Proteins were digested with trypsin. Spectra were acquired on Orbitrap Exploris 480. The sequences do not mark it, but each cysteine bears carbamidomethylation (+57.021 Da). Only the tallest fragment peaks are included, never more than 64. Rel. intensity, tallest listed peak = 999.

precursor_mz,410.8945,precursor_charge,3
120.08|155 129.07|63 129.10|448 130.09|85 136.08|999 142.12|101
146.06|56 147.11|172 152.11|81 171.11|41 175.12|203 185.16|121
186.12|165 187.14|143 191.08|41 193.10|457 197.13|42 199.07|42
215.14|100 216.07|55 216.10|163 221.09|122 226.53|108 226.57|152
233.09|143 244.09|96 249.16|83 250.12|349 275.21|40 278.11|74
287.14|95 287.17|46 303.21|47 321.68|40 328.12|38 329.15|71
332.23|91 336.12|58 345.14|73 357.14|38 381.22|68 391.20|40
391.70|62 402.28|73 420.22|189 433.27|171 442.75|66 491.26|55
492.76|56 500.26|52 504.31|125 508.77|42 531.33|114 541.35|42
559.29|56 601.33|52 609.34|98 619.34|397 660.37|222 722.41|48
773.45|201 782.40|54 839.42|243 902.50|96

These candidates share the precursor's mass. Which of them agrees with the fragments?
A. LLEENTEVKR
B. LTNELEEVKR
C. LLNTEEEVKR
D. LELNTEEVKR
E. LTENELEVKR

Choice B (LTNELEEVKR). The b and y ion matches total 5 for A, 10 for B, 6 for C, 6 for D and 8 for E.

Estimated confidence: 0.99
Fragment matches: y5 660.37, y1 175.12, y6 773.45, a2 187.14, y4 531.33, b2 215.14, y7 902.50, y3 402.28, y7-H2O++ 442.75, y9++ 559.29, y8-NH3++ 500.26, y2 303.21, b2-H2O 197.13, y8++ 508.77, y5-H2O++ 321.68